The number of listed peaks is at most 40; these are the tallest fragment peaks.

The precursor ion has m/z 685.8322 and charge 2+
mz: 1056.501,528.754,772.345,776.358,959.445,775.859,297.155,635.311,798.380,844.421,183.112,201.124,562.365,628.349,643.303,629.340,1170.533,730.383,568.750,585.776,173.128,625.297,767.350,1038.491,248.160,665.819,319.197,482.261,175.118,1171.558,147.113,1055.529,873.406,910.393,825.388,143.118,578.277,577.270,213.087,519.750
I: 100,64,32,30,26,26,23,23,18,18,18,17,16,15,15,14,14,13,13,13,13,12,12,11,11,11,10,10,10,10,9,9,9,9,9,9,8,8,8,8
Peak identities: y1 = 147.113 | a2 = 173.128 | b2-H2O = 183.112 | b2 = 201.124 | int. PN[Deamidated] = 213.087 | y2 = 248.160 | b3-H2O = 297.155 | y3 = 319.197 | y4 = 482.261 | y9-H2O++ = 519.750 | y9++ = 528.754 | y10-NH3++ = 577.270 | y10++ = 585.776 | y6 = 730.383 | y7 = 844.421 | y8 = 959.445 | y9-H2O = 1038.491 | y9 = 1056.501 | y10 = 1170.533
Likeliest peptide: VTNPN[Deamidated]NTFYATK
Confidence in the match: fairly high
Close rivals: none close
Modifications: deamidation on N5 | Molecular formula: C61H91N15O21 | Monoisotopic mass: 1369.6514 Da | Mass error: -1.1 ppm | Intensity explained: 56% | Cleavages seen: 9 of 11 | From protein: Stress-70 protein, mitochondrial (HSPA9, P38646) | Protein positions: 110-121 | Species: Homo sapiens

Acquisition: The specimen is from Homo sapiens. Conditions of this sample: strain: NB4; material: cells; medium: RPMI-1640; method: label-free nanoLC-MS/MS, Q Exactive, Top10 HCD. Peptide fragmentation: HCD.